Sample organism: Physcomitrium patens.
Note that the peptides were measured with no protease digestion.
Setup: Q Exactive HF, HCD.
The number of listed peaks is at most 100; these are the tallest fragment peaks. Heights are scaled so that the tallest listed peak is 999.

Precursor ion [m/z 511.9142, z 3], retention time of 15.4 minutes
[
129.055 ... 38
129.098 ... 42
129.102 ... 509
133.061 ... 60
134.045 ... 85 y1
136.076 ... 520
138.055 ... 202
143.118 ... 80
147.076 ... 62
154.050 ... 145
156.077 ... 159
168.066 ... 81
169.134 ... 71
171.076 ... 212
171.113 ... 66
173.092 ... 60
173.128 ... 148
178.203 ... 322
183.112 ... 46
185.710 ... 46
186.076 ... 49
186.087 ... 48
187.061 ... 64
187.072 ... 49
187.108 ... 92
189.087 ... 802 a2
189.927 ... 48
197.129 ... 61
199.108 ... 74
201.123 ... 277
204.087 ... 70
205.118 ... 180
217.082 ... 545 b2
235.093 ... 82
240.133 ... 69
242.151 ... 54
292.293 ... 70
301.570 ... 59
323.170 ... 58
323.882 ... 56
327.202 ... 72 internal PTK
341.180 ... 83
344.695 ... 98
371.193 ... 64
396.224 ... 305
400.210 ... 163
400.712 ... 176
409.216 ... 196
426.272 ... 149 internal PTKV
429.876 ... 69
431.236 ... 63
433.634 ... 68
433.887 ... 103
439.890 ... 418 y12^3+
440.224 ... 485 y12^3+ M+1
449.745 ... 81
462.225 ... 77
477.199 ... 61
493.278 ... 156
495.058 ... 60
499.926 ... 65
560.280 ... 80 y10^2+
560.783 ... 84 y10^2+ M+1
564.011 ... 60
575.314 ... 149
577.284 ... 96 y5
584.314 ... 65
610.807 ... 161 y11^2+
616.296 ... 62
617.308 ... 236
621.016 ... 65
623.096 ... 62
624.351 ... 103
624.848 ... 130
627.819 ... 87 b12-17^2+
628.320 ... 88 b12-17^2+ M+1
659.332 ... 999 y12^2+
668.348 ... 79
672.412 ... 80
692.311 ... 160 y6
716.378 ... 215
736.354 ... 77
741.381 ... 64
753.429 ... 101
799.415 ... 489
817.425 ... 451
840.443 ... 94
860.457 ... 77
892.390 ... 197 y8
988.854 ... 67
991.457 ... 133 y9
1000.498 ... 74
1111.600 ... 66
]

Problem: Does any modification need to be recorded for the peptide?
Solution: No modifications to list.

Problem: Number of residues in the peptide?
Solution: 14 residues in total.

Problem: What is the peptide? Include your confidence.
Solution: SEPTKVAEDVKSED, 99%